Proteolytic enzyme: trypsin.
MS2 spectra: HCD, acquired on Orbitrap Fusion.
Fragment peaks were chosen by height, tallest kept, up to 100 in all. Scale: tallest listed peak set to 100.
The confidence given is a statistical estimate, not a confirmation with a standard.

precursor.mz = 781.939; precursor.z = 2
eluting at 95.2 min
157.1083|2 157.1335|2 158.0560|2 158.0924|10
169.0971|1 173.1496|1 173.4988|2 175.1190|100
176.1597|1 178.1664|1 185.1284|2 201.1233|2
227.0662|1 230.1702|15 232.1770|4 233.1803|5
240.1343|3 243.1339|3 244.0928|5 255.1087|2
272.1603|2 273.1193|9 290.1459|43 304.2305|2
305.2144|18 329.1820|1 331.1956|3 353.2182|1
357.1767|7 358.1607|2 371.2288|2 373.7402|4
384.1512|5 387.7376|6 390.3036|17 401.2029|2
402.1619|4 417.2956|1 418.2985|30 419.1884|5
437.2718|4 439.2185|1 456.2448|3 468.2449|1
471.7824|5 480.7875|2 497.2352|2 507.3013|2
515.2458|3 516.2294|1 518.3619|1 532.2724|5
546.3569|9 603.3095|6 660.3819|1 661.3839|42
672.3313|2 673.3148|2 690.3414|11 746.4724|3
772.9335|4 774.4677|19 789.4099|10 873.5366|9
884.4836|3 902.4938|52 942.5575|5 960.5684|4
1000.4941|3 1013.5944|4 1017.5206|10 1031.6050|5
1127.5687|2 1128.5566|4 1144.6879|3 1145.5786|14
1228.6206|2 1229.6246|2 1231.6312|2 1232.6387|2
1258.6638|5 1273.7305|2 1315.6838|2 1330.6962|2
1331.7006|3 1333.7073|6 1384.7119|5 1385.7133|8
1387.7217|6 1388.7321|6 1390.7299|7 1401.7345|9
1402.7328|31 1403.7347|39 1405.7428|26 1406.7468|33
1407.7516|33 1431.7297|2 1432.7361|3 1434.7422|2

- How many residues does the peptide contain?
  The peptide is 11 residues long.

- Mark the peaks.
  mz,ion
175.1190,y1+
290.1459,y2+
419.1884,y3+
532.2724,y4+
603.3095,y5+
690.3414,y6+
789.4099,y7+
902.4938,y8+
1017.5206,y9+
1145.5786,y10+
418.2985,b1+
546.3569,b2+
661.3839,b3+
774.4677,b4+
873.5366,b5+
960.5684,b6+
1031.6050,b7+
1144.6879,b8+
1273.7305,b9+
157.1083,y1-H2O+
158.0924,y1-NH3+
273.1193,y2-NH3+
402.1619,y3-NH3+
515.2458,y4-NH3+
672.3313,y6-H2O+
673.3148,y6-NH3+
884.4836,y8-H2O+
1000.4941,y9-NH3+
1127.5687,y10-H2O+
1128.5566,y10-NH3+
942.5575,b6-H2O+
1013.5944,b7-H2O+
390.3036,a1+
518.3619,a2+
746.4724,a4+
772.9335,prec-H2O++
157.1335,AL-CO internal
185.1284,AL internal
243.1339,LE internal
244.0928,QD internal
272.1603,SAL internal
357.1767,QDI internal
358.1607,LED internal
371.2288,IVSA internal
401.2029,SALE internal
456.2448,QDIV internal
305.2144,cleaved tag

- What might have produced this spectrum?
  1. [+304.2071]-LQDIVSALEDR	99%

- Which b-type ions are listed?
  b1, b2, b3, b4, b5, b6, b7, b8 and b9.

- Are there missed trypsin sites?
  There are none.

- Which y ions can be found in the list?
  y1, y2, y3, y4, y5, y6, y7, y8, y9 and y10.

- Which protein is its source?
  Inositol 1,4,5-trisphosphate-gated calcium channel ITPR1 (Itpr1, P29994), residues 1604 to 1614.